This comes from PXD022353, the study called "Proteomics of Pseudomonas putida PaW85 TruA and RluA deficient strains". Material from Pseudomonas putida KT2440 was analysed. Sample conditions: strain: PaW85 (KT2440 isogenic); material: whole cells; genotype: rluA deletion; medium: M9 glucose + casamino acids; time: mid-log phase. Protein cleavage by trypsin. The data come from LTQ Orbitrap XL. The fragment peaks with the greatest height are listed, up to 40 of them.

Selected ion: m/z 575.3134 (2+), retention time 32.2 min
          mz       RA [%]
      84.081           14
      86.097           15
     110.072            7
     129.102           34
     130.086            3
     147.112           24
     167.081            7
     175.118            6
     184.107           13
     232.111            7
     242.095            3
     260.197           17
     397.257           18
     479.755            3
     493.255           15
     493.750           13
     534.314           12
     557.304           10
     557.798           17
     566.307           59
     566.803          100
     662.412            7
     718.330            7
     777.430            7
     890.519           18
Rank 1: QMLDKHHLK
Conf.: confident, 99%
Modified residues: none; Theoretical neutral mass: 1148.6124 Da; Precursor mass error: -0.2 ppm; Share of listed intensity explained: 86%; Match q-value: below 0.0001; Order taken from the database: Q1-M2
Fragment ions: 84.081 is imm(K-NH3), 86.097 is imm(L/I), 110.072 is imm(H), 129.102 is y1-H2O, 130.086 is y1-NH3, 147.112 is y1, 232.111 is a2, 242.095 is b2-H2O, 260.197 is y2, 397.257 is y3, 493.255 is b8-H2O^2+, 493.750 is b8-NH3^2+, 534.314 is y4, 566.307 is precursor-H2O^2+, 566.803 is precursor-NH3^2+, 662.412 is y5, 777.430 is y6, 890.519 is y7